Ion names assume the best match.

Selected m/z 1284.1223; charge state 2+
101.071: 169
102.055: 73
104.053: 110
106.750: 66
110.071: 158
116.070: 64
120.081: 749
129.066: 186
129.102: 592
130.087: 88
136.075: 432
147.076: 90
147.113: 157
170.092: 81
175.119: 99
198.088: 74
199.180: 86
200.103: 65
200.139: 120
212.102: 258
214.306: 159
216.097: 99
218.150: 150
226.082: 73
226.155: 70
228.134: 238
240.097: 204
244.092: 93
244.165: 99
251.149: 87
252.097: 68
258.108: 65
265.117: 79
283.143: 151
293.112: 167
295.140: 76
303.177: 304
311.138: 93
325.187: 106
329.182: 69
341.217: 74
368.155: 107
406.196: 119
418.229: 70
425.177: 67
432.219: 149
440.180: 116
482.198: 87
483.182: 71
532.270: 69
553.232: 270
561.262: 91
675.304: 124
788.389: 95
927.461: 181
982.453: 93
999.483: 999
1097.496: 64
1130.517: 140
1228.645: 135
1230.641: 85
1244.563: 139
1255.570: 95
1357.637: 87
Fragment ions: imm Q (101.07); imm E (102.06); imm M (104.05); imm F (120.08); imm Y (136.08); y1+ (175.12); y2+ (303.18); int PNL (325.19); int ILN (341.22); int YEI (406.20); y3+ (432.22); int FYE (440.18); y4+ (561.26); y5+ (675.30); y6+ (788.39); y8-NH3+ (982.45); y8+ (999.48); b9+ (1097.50); y9+ (1130.52); y10+ (1244.56)
Top candidate: KDQQSAFYEILNMPNLNEEQR
Confidence: confident
Alternatives: -
PTMs: none
Molecular formula: C110H171N31O38S
Calculated mass: 2566.2122 Da
Precursor mass error: +6.9 ppm
Intensity explained: 44%
Backbone bonds with an ion: 10 of 20
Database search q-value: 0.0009
Protein: Immunoglobulin G-binding protein A (spa, P38507)
Location: 102-122
Organism: Staphylococcus aureus
Neutral mass: 2566.230 Da
Cleavage: one end was not made by the enzyme

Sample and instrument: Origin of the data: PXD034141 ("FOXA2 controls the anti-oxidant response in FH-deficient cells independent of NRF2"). Sample species: Mus musculus. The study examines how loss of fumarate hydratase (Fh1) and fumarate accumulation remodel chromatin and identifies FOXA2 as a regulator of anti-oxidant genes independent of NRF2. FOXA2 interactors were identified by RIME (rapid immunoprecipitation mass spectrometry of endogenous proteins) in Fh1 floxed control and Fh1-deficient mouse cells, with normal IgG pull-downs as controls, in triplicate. Conditions of this sample: strain: Fh1-/- clone 1 cell line; material: cells; genotype: Fh1 knockout; time: 48 hours culture; extract: RIME immunoprecipitation, on-bead tryptic digest. Protein cleavage by trypsin. Acquisition details: instrument Q Exactive HF, fragmentation HCD.